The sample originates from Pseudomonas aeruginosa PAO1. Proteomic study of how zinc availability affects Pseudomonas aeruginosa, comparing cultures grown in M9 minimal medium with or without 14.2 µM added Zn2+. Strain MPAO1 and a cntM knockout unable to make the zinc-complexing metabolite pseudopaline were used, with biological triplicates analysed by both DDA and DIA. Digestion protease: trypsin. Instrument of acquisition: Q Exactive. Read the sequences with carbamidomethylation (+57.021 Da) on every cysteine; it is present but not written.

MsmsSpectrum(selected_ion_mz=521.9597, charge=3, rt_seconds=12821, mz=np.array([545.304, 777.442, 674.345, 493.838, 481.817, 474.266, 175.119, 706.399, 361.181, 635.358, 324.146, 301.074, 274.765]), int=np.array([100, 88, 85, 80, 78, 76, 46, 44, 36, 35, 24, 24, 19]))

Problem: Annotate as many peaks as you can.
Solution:
  175.119 y1+
  324.146 b2+
  361.181 y3+
  474.266 y4+
  545.304 y5+
  635.358 b5+
  674.345 y6+
  706.399 b6+
  777.442 b7+

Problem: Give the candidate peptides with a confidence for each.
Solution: HWVVLAALEALADR
Reliability: 0.99
Other contenders: none

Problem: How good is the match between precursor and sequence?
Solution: Since the calculated m/z is 521.9596, the error works out to +0.2 ppm.

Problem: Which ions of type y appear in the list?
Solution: y1, y3, y4, y5 and y6.

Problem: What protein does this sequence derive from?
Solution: Pyruvate dehydrogenase E1 component (aceE, Q59637), residues 842 to 855.

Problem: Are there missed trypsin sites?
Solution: No.